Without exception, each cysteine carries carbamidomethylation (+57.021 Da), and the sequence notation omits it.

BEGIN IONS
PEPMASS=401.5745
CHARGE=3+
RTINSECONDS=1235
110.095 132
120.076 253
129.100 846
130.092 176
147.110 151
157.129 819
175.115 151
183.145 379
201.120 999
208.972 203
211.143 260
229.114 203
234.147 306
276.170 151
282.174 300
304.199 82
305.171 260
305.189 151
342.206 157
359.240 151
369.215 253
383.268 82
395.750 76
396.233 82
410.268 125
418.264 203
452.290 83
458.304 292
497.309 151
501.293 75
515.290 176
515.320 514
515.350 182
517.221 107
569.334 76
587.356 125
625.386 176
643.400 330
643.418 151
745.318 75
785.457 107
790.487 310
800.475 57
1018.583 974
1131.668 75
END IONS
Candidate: AIDLFKPLASK, firm, 99%
Molecular formula: C57H95N13O15 | Observed mass: 1201.702 Da | Stretches of unproven order: none
Peak identities: 201.120 -> y4-17^2, 1018.583 -> y9, 129.100 -> y1-18, 157.129 -> a2, 515.320 -> y5, 790.487 -> y7, 234.147 -> y2, 211.143 -> int(PL), 369.215 -> int(PLAS), 418.264 -> y4, 625.386 -> y6-18, 342.206 -> int(IDL), 147.110 -> y1, 276.170 -> int(FK), 305.189 -> y3, 497.309 -> y5-18, 643.418 -> y6, 785.457 -> b7, 452.290 -> y8^2, 395.750 -> y7^2, 501.293 -> y9-17^2, 1131.668 -> y10

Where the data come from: Sample details: organism: Mycobacterium bovis BCG; medium: Sauton medium; extract: SDS-PAGE gel band, in-gel trypsin digest. Digestion of the proteins employed trypsin. Mass spectrometer used: TripleTOF 5600.